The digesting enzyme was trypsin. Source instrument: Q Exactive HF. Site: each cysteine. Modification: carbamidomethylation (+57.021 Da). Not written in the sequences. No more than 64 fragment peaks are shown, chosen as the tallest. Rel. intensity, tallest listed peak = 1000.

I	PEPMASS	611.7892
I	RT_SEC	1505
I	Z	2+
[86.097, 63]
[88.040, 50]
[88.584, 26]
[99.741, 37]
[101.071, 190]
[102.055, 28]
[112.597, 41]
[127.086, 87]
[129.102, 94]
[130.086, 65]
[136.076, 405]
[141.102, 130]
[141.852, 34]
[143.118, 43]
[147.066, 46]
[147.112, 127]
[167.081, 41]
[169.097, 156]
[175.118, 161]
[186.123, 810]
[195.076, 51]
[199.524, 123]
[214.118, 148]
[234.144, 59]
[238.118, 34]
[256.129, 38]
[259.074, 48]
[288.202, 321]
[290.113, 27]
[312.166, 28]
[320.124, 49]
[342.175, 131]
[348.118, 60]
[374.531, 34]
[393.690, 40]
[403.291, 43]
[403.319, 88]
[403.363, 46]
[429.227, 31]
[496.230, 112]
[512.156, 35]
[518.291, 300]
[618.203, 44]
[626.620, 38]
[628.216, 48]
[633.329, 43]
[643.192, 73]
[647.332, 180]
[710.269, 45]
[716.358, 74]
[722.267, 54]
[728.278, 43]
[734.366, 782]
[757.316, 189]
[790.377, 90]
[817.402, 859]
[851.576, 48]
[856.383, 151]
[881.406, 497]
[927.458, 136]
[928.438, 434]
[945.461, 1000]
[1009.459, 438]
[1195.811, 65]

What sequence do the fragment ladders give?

Neutral mass 1221.564 Da (precursor m/z 611.7892, 2+).

Take water plus a proton (19.018) as the start and read the y series from the C-terminus:
y1 175.118: +156.100 = R
y2 288.202: +113.084 = L/I
y4 518.291: +230.089 = possibly E + T, or M + V
y5 647.332: +129.041 = E
y6 734.366: +87.034 = S
y7 881.406: +147.040 = M(+15.99)
y8 1009.459: +128.053 = Q
The last y ion falls 213.11 short of MH+, which corresponds to possibly G + R, or N + V

b series from the N-terminal end, starting value H+ (1.007):
b2 214.118: +213.111 = possibly G + R, or N + V
b3 342.175: +128.057 = Q

Putting the steps together: [213.111 Da]QM[Oxidation]SE[230.089 Da]LR. This is not a full sequence. L stands for leucine or isoleucine, which have the same mass.

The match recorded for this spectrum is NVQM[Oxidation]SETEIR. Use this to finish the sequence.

NV accounts for the 213.111 gap (calc. 213.111).
TE accounts for the 230.089 gap (calc. 230.090).
The whole peptide comes to 1221.566 Da, against 1221.564 measured.

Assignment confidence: 99%
Identified fragments:
* 175.12 = y1 +R
* 288.20 = y2 +I
* 518.29 = y4 +TE
* 647.33 = y5 +E
* 734.37 = y6 +S
* 881.41 = y7 +M[Oxidation]
* 1009.46 = y8 +Q
* 214.12 = b2 +NV
* 342.18 = b3 +Q
* 716.36 = y6-H2O
* 817.40 = y7-CH4SO
* 945.46 = y8-CH4SO
* 496.23 = y8-H2O(2+)
* 186.12 = a2
* 86.10 = imm L/I
* 101.07 = imm Q
* 102.06 = imm E